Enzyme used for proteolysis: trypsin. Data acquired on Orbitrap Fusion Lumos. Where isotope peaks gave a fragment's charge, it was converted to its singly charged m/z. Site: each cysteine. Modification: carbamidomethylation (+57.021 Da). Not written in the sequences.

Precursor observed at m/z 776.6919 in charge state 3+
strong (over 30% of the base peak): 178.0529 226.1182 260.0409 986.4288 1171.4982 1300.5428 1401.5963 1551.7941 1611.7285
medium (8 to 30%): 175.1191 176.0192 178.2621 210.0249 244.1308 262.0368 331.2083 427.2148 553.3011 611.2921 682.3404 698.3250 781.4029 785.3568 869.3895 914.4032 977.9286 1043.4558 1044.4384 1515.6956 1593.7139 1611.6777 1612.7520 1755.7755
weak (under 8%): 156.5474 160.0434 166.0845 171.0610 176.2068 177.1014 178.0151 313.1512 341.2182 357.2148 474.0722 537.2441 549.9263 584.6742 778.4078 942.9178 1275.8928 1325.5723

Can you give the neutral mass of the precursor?
It comes to 2327.054 Da, via (m/z − 1.00728) × 3.

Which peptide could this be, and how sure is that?
GSVISEGSPLTEQEESSPSHDR
Certainty: 0.99

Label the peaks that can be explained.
{"175.1191": "y1", "226.1182": "b3-H2O", "244.1308": "b3", "357.2148": "b4", "611.2921": "y5", "698.3250": "y6", "785.3568": "y7", "869.3895": "y16-H2O++", "914.4032": "y8", "942.9178": "y17++", "977.9286": "y18-NH3++", "986.4288": "y18++", "1043.4558": "y9", "1171.4982": "y10", "1300.5428": "y11", "1401.5963": "y12", "1593.7139": "y14-H2O", "1611.7285": "y14", "1612.7520": "b16-H2O", "1755.7755": "y16"}

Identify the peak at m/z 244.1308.
m/z 244.1308 is b3: the first 3 residues (GSV), charge 1+.

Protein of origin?
SRSF protein kinase 2 (Srpk2, O54781), residues 461 to 482.

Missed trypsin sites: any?
Count: 0.

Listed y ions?
y1, y5, y6, y7, y8, y9, y10, y11, y12, y14, y16, y17 and y18.